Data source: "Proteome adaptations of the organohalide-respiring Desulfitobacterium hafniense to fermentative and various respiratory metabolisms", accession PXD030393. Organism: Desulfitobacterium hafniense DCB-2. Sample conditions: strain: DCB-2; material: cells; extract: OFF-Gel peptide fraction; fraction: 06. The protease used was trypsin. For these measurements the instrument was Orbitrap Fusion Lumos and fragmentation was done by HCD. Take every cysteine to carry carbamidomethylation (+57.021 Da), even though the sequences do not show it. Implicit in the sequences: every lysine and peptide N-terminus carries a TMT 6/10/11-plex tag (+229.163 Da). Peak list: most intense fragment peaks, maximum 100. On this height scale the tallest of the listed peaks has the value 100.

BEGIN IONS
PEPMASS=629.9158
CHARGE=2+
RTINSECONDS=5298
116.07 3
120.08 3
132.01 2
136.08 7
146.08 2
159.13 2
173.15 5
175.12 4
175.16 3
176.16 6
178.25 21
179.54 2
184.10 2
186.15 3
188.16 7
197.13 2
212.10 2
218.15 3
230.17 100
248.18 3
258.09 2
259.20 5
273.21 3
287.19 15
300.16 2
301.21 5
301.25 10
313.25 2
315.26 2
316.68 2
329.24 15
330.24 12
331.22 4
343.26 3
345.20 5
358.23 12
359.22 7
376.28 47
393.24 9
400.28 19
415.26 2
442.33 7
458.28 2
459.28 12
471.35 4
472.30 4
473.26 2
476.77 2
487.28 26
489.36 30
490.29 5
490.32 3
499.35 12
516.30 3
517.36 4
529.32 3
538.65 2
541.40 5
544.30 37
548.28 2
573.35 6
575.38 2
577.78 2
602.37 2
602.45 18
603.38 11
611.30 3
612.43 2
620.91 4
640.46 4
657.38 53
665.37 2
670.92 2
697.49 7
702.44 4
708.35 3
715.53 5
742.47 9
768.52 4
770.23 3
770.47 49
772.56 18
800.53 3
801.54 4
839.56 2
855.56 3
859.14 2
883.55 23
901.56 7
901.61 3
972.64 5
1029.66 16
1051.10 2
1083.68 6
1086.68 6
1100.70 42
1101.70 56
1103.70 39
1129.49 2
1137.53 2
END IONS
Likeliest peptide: GAEGLLLK
Confidence: 0.99
Chemical formula: C52[13C]8H105N11[15N]2O15
Calculated monoisotopic mass: 1257.8062 Da
Matched intensity: 51%
Bond coverage: 7 of 7
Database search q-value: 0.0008
Residues whose order the peaks leave open: none
Peaks accounted for: y(1) at 376.28, y(2) at 489.36, y(3) at 602.45, y(4) at 715.53, y(5) at 772.56, y(6) at 901.61, y(7) at 972.64, b(1) at 287.19, b(2) at 358.23, b(3) at 487.28, b(4) at 544.30, b(5) at 657.38, b(6) at 770.47, b(7) at 883.55, y(2)-H2O at 471.35, a(1) at 259.20, a(2) at 330.24, a(3) at 459.28, a(4) at 516.30, a(6) at 742.47, a(7) at 855.56, prec-H2O 2+ at 620.91, int. EGL at 300.16, cleaved tag at 230.17